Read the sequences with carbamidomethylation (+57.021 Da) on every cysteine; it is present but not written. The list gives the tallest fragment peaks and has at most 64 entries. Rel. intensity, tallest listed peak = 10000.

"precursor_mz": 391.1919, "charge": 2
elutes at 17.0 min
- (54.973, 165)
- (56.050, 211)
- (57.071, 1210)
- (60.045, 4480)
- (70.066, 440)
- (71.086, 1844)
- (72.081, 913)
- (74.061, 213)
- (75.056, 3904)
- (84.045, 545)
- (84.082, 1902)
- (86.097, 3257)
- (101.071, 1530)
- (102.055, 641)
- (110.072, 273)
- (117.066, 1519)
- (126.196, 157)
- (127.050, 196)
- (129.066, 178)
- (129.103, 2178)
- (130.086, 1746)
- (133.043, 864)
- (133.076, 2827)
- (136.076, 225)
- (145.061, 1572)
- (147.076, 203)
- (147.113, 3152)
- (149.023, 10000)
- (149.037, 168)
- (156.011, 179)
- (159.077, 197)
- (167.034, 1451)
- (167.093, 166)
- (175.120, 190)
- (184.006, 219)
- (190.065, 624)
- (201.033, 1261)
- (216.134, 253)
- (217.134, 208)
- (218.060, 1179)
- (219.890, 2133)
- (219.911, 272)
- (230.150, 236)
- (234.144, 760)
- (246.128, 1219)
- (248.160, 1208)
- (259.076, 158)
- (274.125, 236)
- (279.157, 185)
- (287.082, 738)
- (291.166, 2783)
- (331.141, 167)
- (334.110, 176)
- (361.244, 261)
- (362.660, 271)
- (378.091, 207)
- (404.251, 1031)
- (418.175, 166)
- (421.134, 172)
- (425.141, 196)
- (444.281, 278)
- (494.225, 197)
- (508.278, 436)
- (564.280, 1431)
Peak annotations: 147.113 = y1 +K, 248.160 = y2 +T, 361.244 = y3 +I, 508.278 = y4 +M[Oxidation], 145.061 = b2 +SG, 421.134 = b4 +EM[Oxidation], 129.103 = y1-H2O, 130.086 = y1-NH3, 230.150 = y2-H2O, 444.281 = y4-CH4SO, 246.128 = y4-NH3++, 127.050 = b2-H2O, 60.045 = a1, 117.066 = a2, 74.061 = immonium T, 84.045 = immonium E-H2O, 84.082 = immonium K-NH3, 86.097 = immonium L/I, 102.055 = immonium E
Proposed sequence: SGEM[Oxidation]ITK, probability 99%
Formula: C31H56N8O13S
Monoisotopic mass: 780.3688 Da
Error: +0.6 ppm
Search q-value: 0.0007
Residues whose order the peaks leave open: S1-G2
Likely also present: GCCIGSK (2+, m/z 391.17): 218.060 = b2, 234.144 = y2, 291.166 = y3, 378.091 = b3, 404.251 = y4, 564.280 = y5

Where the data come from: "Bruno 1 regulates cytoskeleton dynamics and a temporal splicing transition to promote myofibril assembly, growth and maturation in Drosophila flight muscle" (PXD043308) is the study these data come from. Sample: Drosophila melanogaster. The peptides come from proteins digested with trypsin. Which instrument and fragmentation? Q Exactive HF and HCD.